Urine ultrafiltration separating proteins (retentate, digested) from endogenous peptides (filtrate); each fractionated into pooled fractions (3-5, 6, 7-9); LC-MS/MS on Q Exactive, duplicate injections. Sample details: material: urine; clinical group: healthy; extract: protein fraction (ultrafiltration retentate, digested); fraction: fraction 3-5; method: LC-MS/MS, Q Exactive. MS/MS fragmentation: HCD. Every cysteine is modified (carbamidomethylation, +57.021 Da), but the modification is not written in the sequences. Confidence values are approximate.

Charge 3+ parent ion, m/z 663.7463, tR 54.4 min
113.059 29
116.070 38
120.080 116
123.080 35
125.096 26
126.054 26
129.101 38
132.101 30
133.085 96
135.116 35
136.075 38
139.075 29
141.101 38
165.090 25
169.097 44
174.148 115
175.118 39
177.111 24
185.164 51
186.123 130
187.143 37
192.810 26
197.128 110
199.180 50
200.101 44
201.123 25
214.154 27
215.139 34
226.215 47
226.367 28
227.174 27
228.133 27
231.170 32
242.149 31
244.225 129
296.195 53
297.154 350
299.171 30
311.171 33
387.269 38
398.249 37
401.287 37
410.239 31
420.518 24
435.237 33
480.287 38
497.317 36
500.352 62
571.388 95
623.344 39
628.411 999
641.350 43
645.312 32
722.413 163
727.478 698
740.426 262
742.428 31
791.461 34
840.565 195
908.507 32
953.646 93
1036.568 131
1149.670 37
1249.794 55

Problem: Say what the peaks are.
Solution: {"y1 +L": 132.101, "y2 +V": 231.170, "y3 +R": 387.269, "y4 +L": 500.352, "y5 +A": 571.388, "y6 +G": 628.411, "y7 +V": 727.478, "y8 +L": 840.565, "y9 +L": 953.646, "y12 +PAQ": 1249.794, "b2 +LT": 215.139, "b7": 641.350, "b8 +V": 740.426, "b10 +PA": 908.507, "b11 +Q": 1036.568, "b12 +L": 1149.670, "b2-H2O": 197.128, "b3-H2O": 296.195, "b7-H2O": 623.344, "b8-H2O": 722.413, "a2": 187.143, "internal PA-CO": 141.101, "internal PA": 169.097, "internal LL-CO": 199.180, "internal AQ": 200.101, "internal TV": 201.123, "internal QL-CO": 214.154, "internal LL": 227.174, "internal QV": 228.133, "internal QL": 242.149, "internal PAQ": 297.154, "internal AQV": 299.171, "internal GALR": 398.249, "internal PAQL": 410.239}

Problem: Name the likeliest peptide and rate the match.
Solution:
* LTVGAAQVPAQLLVGALRVL - 99%

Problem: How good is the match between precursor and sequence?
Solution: The mass error is +1.2 ppm, as the calculated m/z is 663.7455.

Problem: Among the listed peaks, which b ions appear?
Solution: b2, b7, b8, b10, b11 and b12.